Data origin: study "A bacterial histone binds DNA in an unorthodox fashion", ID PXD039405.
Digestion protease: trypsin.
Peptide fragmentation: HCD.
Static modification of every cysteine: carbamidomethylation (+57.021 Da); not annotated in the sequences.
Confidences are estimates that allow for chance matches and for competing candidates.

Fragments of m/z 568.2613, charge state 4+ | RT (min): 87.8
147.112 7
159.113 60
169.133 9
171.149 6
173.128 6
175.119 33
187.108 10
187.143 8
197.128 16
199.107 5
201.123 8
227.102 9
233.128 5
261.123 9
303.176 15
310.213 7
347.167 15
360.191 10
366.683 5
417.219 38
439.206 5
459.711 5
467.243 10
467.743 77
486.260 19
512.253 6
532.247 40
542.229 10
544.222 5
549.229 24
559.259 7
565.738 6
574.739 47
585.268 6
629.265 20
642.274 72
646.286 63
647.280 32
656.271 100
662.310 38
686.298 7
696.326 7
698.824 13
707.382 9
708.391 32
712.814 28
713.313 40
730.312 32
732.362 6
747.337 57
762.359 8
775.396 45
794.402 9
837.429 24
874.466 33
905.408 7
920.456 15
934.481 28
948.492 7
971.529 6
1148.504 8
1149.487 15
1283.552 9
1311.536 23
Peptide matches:
* DGSFHFDREGYLVTNDNQR - 99%
Calculated mass: 2269.0148 Da; Share of listed intensity explained: 42%; Cleavages seen: 9 of 18; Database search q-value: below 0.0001; Observed mass: 2269.016 Da
Labelled peaks: {"int(VT-CO)": 173.128, "y1": 175.119, "int(VT)": 201.123, "y2": 303.176, "y3": 417.219, "y4": 532.247, "b10-H2O++": 565.738, "b10++": 574.739, "y5-NH3": 629.265, "y5": 646.286, "b11++": 656.271, "b12++": 712.814, "b12++ isotope": 713.313, "y6-NH3": 730.312, "y6": 747.337, "b11": 1311.536}